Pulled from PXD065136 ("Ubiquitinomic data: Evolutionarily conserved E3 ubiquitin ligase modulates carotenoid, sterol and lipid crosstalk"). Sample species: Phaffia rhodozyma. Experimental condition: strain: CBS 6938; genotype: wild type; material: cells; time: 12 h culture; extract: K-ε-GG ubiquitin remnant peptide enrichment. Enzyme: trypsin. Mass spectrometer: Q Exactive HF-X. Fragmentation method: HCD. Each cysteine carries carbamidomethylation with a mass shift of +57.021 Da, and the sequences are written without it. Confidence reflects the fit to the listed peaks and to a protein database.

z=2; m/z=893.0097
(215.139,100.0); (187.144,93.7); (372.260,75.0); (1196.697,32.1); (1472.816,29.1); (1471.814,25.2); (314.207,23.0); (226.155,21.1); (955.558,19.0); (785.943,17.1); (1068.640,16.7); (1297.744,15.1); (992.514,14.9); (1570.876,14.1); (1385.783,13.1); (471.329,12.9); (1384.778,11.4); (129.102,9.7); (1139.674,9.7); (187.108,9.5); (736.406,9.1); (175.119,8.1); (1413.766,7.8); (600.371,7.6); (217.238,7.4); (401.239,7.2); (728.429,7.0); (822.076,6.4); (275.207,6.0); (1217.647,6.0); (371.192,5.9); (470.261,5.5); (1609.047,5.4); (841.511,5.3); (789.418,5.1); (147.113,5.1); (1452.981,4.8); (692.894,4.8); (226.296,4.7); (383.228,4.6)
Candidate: TIVSSTGALNLQEVPKK - firm
Mods: none; Calculated mass: 1784.0044 Da; Error: +0.3 ppm; Explained intensity: 91%; Bonds covered: 15 of 16; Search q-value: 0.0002; Protein match: Dihydrolipoyl dehydrogenase (A0A0F7SML6); Protein positions: 734-750; Species: Phaffia rhodozyma; Neutral mass: 1784.005 Da; Residues whose order the peaks leave open: T1-I2
Annotated peaks:
(215.139,100.0) = b2; (187.144,93.7) = a2; (372.260,75.0) = y3; (1196.697,32.1) = y11; (1472.816,29.1) = y14 13C; (1471.814,25.2) = y14; (314.207,23.0) = b3; (226.155,21.1) = int(PK); (955.558,19.0) = y8; (785.943,17.1) = y15^2; (1068.640,16.7) = y9; (1297.744,15.1) = y12; (992.514,14.9) = unknown; (1570.876,14.1) = y15; (1385.783,13.1) = y13 13C; (471.329,12.9) = y4; (1384.778,11.4) = y13; (129.102,9.7) = y1-18; (1139.674,9.7) = y10; (187.108,9.5) = int(VS); (736.406,9.1) = y14^2; (175.119,8.1) = unknown; (1413.766,7.8) = b14; (600.371,7.6) = y5; (217.238,7.4) = unknown; (401.239,7.2) = b4; (728.429,7.0) = y6; (822.076,6.4) = unknown; (275.207,6.0) = y2; (1217.647,6.0) = unknown; (371.192,5.9) = int(LQE); (470.261,5.5) = b5-18; (1609.047,5.4) = unknown; (841.511,5.3) = y7; (789.418,5.1) = unknown; (147.113,5.1) = y1; (1452.981,4.8) = unknown; (692.894,4.8) = y13^2; (226.296,4.7) = unknown; (383.228,4.6) = b4-18